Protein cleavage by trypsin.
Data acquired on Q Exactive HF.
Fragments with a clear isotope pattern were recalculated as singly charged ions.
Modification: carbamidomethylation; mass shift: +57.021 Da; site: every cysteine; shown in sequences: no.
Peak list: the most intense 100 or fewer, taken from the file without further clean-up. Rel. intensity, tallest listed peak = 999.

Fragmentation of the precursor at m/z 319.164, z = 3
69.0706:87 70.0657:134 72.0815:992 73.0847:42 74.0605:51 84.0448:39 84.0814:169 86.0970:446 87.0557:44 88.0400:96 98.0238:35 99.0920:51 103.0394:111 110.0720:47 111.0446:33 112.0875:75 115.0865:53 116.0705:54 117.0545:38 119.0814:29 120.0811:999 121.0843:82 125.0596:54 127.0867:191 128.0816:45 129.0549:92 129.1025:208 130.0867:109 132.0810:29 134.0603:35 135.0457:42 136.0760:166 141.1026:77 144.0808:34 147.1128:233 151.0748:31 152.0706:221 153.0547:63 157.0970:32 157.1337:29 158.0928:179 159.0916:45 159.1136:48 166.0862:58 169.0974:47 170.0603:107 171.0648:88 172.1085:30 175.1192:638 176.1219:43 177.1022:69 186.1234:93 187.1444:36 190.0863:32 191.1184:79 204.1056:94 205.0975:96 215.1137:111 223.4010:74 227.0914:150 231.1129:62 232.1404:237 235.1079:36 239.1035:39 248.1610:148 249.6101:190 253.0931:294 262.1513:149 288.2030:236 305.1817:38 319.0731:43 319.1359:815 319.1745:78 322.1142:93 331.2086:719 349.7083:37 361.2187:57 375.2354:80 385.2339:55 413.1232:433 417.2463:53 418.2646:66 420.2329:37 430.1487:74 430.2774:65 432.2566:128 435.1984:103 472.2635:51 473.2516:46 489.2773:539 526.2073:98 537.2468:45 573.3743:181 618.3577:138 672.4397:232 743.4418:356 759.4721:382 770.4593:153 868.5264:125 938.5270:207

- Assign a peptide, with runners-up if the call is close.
  DHCIVVGR
Confidence: 99%
Next best: n/a

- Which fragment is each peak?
  175.1192 [y1+] | 232.1404 [y2+] | 331.2086 [y3+] | 430.2774 [y4+] | 253.0931 [b2+] | 413.1232 [b3+] | 526.2073 [b4+] | 158.0928 [y1-NH3+] | 215.1137 [y2-NH3+] | 88.0400 [a1+] | 72.0815 [Imm-V] | 86.0970 [Imm-L/I] | 110.0720 [Imm-H] | 112.0875 [Imm-R-NH3] | 73.0847 [Imm-V isotope] | 176.1219 [y1+ isotope]

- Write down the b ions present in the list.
  b2, b3 and b4.

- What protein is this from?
  rRNA 2'-O-methyltransferase fibrillarin (NOP1, P15646, Saccharomyces cerevisiae), residues 312 to 319.

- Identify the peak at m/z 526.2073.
  That's b4+ at m/z 526.2073, in other words the first 4 residues (DHCI), charge 1+.

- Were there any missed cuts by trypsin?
  Count: 0.